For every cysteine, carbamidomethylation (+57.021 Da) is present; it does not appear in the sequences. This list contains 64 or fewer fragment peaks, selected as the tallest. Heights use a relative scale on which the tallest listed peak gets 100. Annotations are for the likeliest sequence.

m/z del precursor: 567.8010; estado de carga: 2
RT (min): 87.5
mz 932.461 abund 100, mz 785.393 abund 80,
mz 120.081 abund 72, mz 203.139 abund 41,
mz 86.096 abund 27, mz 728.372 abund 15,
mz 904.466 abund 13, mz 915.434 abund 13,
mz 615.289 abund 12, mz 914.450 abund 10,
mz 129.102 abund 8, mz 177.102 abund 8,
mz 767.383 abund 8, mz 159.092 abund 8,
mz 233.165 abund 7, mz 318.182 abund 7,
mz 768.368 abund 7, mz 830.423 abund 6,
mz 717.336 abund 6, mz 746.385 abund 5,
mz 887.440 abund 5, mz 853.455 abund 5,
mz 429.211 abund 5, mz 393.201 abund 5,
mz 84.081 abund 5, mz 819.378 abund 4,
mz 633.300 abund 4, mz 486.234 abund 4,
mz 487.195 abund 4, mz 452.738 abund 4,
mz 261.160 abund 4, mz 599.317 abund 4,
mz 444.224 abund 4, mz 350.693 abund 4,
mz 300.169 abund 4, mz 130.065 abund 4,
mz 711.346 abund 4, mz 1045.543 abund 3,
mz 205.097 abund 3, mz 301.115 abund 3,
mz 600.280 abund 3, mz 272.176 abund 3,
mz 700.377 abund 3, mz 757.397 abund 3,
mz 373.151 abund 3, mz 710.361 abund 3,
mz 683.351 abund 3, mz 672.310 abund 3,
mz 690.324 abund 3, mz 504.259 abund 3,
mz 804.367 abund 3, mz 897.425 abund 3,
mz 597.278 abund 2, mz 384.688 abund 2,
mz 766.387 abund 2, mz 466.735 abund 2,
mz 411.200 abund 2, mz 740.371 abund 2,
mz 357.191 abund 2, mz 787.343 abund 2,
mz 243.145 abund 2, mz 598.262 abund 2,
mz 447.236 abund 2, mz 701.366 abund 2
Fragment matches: 203.139 = y2 +LA, 243.145 = b2 +KN, 300.169 = b3 +G, 429.211 = b4 +E, 615.289 = b5 +W, 728.372 = b6 +L, 785.393 = b7 +G, 393.201 = b7++, 932.461 = b8 +F, 466.735 = b8++, 1045.543 = b9 +L, 411.200 = b4-H2O, 597.278 = b5-H2O, 598.262 = b5-NH3, 710.361 = b6-H2O, 711.346 = b6-NH3, 767.383 = b7-H2O, 768.368 = b7-NH3, 384.688 = b7-NH3++, 914.450 = b8-H2O, 915.434 = b8-NH3, 700.377 = a6, 757.397 = a7, 904.466 = a8, 177.102 = int GF-CO, 205.097 = int GF, 233.165 = int FL-CO, 261.160 = int FL, 301.115 = int NGE, 318.182 = int LGF, 357.191 = int WLG, 373.151 = int GEW, 486.234 = int GEWL, 487.195 = int NGEW, 504.259 = int WLGF, 84.081 = imm K-NH3, 86.096 = imm L/I, 120.081 = imm F, 159.092 = imm W
Shortlist:
  KNGEWLGFLA (prob. 99%)
Calculated monoisotopic mass: 1133.5869 Da
Share of listed intensity explained: 84%
Bonds covered: 8 of 9
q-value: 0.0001

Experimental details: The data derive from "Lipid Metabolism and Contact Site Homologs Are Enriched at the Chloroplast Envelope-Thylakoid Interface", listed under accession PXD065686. The sample material stems from Lathyrus oleraceus. Pea chloroplasts were lysed, and membranes were separated on discontinuous then continuous sucrose gradients. Fractions were TCA-precipitated, gel-loaded and digested in-gel with trypsin. Peptides were run by nano-LC-MS/MS on a CSH C18 column with an Orbitrap Eclipse and searched with Mascot. Sample conditions: material: chloroplast membrane fraction; extract: sucrose gradient membrane fraction, in-gel tryptic digest. The digesting enzyme was trypsin. The instrument in this experiment was Orbitrap Eclipse.